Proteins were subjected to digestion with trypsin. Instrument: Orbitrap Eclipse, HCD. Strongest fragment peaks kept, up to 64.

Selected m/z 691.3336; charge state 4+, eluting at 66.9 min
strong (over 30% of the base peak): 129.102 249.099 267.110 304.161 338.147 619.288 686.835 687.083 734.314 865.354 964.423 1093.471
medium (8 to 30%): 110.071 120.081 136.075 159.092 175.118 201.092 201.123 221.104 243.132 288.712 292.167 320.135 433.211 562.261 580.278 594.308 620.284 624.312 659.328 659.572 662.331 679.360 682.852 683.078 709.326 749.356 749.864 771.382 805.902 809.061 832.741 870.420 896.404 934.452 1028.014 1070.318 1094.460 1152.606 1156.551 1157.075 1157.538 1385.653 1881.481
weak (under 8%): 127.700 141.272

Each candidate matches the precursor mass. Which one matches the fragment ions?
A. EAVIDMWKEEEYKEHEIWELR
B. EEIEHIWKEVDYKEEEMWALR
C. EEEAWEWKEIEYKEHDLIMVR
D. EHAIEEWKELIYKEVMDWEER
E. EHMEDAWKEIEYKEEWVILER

EHAIEEWKELIYKEVMDWEER, labeled D. The b and y ions that match come to 1 for A, 2 for B, 1 for C, 20 for D and 5 for E.

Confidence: very high, 99%
Ion assignments:
110.071: imm H
136.075: imm Y
159.092: imm W
175.118: y(1)
243.132: int. IE
249.099: b(2)-H2O
267.110: b(2)
292.167: int. YK
304.161: y(2)
320.135: b(3)-H2O
338.147: b(3)
433.211: y(3)
562.261: b(5)-H2O
580.278: b(5)
619.288: y(4)
624.312: b(10)-H2O++
686.835: precursor-H2O++++
687.083: precursor-NH3++++
709.326: b(6)
734.314: y(5)
749.356: y(11)++
749.864: y(11)++ isotope
771.382: b(12)++
805.902: y(12)++
809.061: y(18)+++
832.741: y(19)+++
865.354: y(6)
870.420: y(13)++
934.452: y(14)++
964.423: y(7)
1093.471: y(8)
1156.551: y(17)++